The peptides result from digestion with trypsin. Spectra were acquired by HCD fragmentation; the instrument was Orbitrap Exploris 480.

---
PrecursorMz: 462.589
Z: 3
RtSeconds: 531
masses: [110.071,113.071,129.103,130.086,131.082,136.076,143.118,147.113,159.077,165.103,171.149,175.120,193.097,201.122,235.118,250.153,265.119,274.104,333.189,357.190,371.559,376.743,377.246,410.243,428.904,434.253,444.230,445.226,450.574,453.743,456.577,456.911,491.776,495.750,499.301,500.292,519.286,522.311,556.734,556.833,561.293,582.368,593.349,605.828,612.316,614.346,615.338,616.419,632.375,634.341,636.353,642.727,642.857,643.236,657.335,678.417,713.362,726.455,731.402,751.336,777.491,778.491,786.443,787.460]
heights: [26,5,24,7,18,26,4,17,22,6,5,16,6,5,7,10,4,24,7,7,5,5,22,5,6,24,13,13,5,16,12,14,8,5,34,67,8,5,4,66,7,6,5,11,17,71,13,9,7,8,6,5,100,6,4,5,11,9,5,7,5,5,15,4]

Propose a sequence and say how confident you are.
{"TGDIGRPKVESAR": "99%"}

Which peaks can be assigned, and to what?
a2 131.082 | b2 159.077 | y1 175.120 | b3 274.104 | y3 333.189 | y10^3 371.559 | y12^3 428.904 | precursor-NH3^3 456.911 | y9-NH3^2 491.776 | y9^2 500.292 | y10^2 556.833 | y11-NH3^2 605.828 | y11^2 614.346 | y12-NH3^2 634.341 | y12^2 642.857 | y7 786.443